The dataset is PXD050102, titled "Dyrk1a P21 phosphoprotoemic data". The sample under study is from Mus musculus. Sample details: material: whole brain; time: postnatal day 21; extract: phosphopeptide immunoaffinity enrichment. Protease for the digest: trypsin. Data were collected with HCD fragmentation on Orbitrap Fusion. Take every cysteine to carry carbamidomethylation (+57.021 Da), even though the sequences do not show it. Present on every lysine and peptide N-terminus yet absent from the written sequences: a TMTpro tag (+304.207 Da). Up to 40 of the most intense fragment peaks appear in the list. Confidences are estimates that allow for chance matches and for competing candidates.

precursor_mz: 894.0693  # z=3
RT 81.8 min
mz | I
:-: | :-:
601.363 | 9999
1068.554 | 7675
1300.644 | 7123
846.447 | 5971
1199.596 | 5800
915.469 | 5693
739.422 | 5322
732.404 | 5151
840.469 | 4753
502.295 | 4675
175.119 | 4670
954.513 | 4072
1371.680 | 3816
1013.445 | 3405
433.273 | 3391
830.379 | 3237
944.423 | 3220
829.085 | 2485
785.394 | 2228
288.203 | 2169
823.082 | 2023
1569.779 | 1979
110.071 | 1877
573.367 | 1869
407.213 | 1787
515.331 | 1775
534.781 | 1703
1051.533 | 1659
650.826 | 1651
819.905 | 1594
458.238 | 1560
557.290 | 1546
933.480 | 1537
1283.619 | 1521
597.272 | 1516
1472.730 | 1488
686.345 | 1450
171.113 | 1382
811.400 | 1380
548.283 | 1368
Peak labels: y1 at 175.119, y2 at 288.203, y4 at 515.331, y6 at 739.422, y7 at 840.469, y8 at 954.513, y9 at 1068.554, y9++ at 534.781, y10 at 1199.596, y11 at 1300.644, y11++ at 650.826, y12 at 1371.680, y12++ at 686.345, y13 at 1472.730, y14 at 1569.779, y14++ at 785.394, b1 at 433.273, b4 at 830.379, b5 at 944.423, y9-NH3 at 1051.533, y11-NH3 at 1283.619, y15-H3PO4++ at 819.905, b2-H3PO4 at 502.295, b3-H3PO4 at 601.363, b4-H3PO4 at 732.404, b5-H3PO4 at 846.447, b6-H3PO4 at 1013.445, immonium H at 110.071
Best match: QS[Phospho]VMNS[Phospho]PTATMNNTHSNILR
Confidence in the match: 0.99
Modified residues: phosphorylation on S2 and phosphorylation on S6; Chemical formula: C97[13C]7H177N31[15N]2O41P2S2; Theoretical neutral mass: 2679.1872 Da; Precursor error: -0.4 ppm; Explained intensity: 81%; Bond coverage: 15 of 19; Source protein: Glutamate receptor ionotropic, NMDA 2B (Grin2b, Q01097); Protein positions: 881-900; Order not shown by the fragments: S2-M4, H15-S16, N17-I18